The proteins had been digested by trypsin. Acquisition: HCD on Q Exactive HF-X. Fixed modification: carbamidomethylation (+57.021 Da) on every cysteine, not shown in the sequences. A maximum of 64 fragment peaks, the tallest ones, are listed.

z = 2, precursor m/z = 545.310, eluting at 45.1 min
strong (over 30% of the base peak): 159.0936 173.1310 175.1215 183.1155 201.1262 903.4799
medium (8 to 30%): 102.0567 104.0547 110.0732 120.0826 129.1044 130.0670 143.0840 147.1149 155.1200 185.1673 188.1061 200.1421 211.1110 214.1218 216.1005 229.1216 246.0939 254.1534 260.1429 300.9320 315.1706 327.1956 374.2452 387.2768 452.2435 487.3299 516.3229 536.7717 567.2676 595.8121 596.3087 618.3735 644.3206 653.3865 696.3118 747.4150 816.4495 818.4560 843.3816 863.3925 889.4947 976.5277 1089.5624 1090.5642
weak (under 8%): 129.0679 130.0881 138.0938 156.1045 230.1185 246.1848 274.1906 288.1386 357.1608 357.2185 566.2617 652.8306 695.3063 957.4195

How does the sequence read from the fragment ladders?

Since the precursor at m/z 545.310 has charge 2+, its neutral mass is 1088.605 Da.

y series, C-terminal end first, starting from the mass of water plus a proton (19.018):
y1 147.1149: +128.0971 = K
y2 246.1848: +99.0699 = V
y3 374.2452: +128.0604 = Q
y4 487.3299: +113.0847 = L/I
y5 618.3735: +131.0436 = M
y6 747.4150: +129.0415 = E
y7 818.4560: +71.0410 = A
y8 889.4947: +71.0387 = A
y9 976.5277: +87.0330 = S
Subtracting the last y ion from MH+: 113.09 = L/I

The peptide in the match is LSAAEMIQVK, at 1088.590 Da by calculation. The ladders do not distinguish L from I.

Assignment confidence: almost certain
Ion assignments: 147.1149 = y1, 246.1848 = y2, 374.2452 = y3, 487.3299 = y4, 618.3735 = y5, 747.4150 = y6, 818.4560 = y7, 889.4947 = y8, 976.5277 = y9, 201.1262 = b2, 129.1044 = y1-H2O, 130.0881 = y1-NH3, 357.2185 = y3-NH3, 183.1155 = b2-H2O, 254.1534 = b3-H2O, 173.1310 = a2, 230.1185 = int. SAA, 102.0567 = imm E, 104.0547 = imm M
Apparently also in the isolation window: EVVNTWSYHELVR/3 at m/z 544.62, with 175.1215 = y1, 229.1216 = b2, 274.1906 = y2, 387.2768 = y3, 516.3229 = y4, 653.3865 = y5, 816.4495 = y6, 903.4799 = y7, 1089.5624 = y8